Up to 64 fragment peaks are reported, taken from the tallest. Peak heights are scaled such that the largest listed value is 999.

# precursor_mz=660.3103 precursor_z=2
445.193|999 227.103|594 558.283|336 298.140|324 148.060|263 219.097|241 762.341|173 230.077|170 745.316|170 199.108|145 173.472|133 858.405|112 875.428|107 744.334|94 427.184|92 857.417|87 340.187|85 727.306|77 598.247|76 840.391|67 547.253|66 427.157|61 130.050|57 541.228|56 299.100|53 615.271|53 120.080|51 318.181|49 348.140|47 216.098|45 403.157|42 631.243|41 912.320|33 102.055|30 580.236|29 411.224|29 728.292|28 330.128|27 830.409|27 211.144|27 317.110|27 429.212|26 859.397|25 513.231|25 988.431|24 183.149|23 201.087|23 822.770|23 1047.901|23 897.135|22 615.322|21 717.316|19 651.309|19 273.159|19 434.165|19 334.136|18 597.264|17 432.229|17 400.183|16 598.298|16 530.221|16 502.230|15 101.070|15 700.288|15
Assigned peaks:
y1 +E: 148.060
y2 +A: 219.097
y3 +E: 348.140
y4 +P: 445.193
b2 +ND: 230.077
b3 +S: 317.110
b6 +QLG: 615.271
b7 +F: 762.341
b8 +L: 875.428
y1-H2O: 130.050
y2-H2O: 201.087
y3-H2O: 330.128
y4-H2O: 427.184
b3-H2O: 299.100
b4-H2O: 427.157
b5-NH3: 541.228
b6-H2O: 597.264
b6-NH3: 598.247
b7-H2O: 744.334
b7-NH3: 745.316
b8-H2O: 857.417
b8-NH3: 858.405
p-H2O²⁺: 651.309
internal LP-CO: 183.149
internal PE-CO: 199.108
internal LP: 211.144
internal SQ: 216.098
internal PE: 227.103
internal PEA: 298.140
internal LGF: 318.181
internal LPE: 340.187
internal LPEA: 411.224
imm(Q): 101.070
imm(E): 102.055
imm(F): 120.080
Top candidate: NDSQLGFLPEAE (confidence 0.99)
Formula: C57H86N14O22 | Calculated monoisotopic mass: 1318.6041 Da | Mass error: +1.5 ppm | Intensity explained: 78% | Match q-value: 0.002 | Source protein: High affinity cationic amino acid transporter 1 (SLC7A1, P30825)

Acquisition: Sample organism: Homo sapiens. Sample details: material: B lymphoblastoid cells (EBV-transformed), HLA-DQ8 immunopurified peptides; extract: anti-HLA-DQ immunoaffinity, acid elution. Protease treatment was omitted before the peptides were measured. The data come from Orbitrap Fusion.